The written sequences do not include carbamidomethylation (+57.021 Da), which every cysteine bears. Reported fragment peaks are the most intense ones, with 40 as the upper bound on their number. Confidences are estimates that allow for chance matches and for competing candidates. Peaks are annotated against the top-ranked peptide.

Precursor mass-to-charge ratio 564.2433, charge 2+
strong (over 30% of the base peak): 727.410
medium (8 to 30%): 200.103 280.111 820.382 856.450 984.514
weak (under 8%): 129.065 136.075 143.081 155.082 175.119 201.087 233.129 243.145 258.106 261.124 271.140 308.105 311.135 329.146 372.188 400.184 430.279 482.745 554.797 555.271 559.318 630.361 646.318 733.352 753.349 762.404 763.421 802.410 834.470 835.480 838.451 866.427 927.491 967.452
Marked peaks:
| m/z | ion |
|---|---|
| 175.119 | y1 |
| 646.318 | y6 |
| 733.352 | y7 |
| 820.382 | y8 |
| 967.452 | y9 |
| 308.105 | b2 |
| 280.111 | a2 |
Potential peptides:
1. CFSSGGDELR (confidence 99%)
Modifications: only the fixed ones
Theoretical neutral mass: 1126.4713 Da
Error: +0.6 ppm
Matched intensity: 20%
Bonds covered: 5 of 9
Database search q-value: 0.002
Neutral mass: 1126.472 Da
Stretches of unproven order: G5-L9

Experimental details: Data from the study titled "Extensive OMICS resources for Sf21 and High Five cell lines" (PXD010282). The study's record names Spodoptera frugiperda and Trichoplusia ni. Conditions of this sample: strain: High Five; material: cells; extract: tryptic peptides, high pH reversed-phase prefractionated; method: MaxQuant Andromeda peak list, HCD FTMS. The peptides result from digestion with trypsin. Fragment m/z values are singly charged equivalents where a charge could be assigned, and as recorded otherwise.